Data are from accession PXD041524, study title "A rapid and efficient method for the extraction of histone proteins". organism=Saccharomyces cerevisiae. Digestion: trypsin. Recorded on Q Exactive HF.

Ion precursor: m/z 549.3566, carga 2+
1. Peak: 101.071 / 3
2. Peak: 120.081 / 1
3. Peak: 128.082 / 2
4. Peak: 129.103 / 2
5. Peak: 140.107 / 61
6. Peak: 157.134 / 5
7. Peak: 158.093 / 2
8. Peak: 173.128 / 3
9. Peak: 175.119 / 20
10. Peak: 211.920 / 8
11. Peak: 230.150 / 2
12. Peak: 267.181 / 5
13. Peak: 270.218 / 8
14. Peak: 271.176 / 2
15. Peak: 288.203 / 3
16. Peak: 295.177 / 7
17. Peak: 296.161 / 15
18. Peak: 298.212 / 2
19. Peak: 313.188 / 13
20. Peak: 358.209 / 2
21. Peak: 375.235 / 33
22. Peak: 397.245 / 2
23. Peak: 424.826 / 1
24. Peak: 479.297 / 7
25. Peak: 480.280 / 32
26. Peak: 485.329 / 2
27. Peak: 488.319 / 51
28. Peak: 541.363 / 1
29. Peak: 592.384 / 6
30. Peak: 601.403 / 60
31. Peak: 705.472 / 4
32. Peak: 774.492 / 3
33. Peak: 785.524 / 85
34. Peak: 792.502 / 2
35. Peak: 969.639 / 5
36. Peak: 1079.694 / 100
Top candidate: QK(prop)K(prop)ILSIR
Posterior probability: 0.90
Not ruled out: none found
PTMs: propionylation on K2 and propionylation on K3; Theoretical neutral mass: 1096.6968 Da; Mass error: +1.7 ppm; Matched intensity: 65%; Backbone bonds with an ion: 7 of 7; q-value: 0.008; Order taken from the database: none
Marked peaks: 785.524 [y6] | 601.403 [y5] | 488.319 [y4] | 375.235 [y3] | 480.280 [b3-NH3] | 175.119 [y1] | 296.161 [b2-NH3] | 313.188 [b2] | 270.218 [int. K(prop)I-CO] | 479.297 [b3-H2O] | 295.177 [b2-H2O] | 592.384 [b4-H2O] | 969.639 [y7] | 705.472 [b5-H2O] | 288.203 [y2] | 101.071 [a1] | 298.212 [int. K(prop)I] | 792.502 [b6-H2O] | 397.245 [b6-NH3++] | 358.209 [y3-NH3] | 158.093 [y1-NH3] | 271.176 [y2-NH3] | 485.329 [y7++]